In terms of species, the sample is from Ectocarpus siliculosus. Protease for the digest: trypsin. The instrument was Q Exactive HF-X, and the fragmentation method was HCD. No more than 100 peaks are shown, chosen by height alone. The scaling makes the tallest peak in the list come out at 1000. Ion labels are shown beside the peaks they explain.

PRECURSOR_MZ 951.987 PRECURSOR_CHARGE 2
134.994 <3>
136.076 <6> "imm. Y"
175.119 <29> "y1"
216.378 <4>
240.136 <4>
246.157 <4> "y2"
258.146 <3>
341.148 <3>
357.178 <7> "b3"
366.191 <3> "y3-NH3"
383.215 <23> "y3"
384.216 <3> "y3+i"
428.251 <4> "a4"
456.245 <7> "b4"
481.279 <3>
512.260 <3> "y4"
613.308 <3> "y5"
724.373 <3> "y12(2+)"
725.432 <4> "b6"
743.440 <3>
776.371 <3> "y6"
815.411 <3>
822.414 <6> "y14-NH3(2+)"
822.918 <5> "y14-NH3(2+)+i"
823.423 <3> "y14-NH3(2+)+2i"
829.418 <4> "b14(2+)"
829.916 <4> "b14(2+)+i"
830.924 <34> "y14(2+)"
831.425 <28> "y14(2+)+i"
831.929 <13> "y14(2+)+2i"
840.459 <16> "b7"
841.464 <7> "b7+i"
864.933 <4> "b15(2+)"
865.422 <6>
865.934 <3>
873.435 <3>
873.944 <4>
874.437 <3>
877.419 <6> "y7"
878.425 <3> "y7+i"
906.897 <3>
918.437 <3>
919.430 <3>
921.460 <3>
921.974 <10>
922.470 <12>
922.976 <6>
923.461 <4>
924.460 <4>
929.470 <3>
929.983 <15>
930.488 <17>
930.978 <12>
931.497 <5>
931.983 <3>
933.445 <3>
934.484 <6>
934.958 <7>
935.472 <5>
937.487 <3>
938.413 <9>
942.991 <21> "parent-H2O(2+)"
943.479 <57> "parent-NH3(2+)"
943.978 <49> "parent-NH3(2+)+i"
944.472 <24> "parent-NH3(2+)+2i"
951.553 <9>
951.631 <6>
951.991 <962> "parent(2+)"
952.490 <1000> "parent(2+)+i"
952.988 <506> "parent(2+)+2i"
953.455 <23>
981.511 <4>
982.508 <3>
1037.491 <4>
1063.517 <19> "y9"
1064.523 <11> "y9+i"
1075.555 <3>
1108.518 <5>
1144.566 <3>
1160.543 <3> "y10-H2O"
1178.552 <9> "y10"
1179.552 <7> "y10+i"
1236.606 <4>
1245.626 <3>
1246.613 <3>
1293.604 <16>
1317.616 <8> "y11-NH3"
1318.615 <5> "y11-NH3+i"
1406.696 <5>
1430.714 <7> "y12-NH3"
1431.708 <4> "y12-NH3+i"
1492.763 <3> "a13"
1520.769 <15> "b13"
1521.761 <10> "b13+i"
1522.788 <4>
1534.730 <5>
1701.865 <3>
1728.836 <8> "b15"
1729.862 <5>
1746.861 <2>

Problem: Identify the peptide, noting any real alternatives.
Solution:
  LENVIRDSVTYTEHAR - 99%

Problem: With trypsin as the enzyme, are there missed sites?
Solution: The peptide has 1, after R6.

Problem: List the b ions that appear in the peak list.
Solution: b3, b4, b6, b7, b13, b14 and b15.

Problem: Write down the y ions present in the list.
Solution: y1, y2, y3, y4, y5, y6, y7, y9, y10, y12 and y14.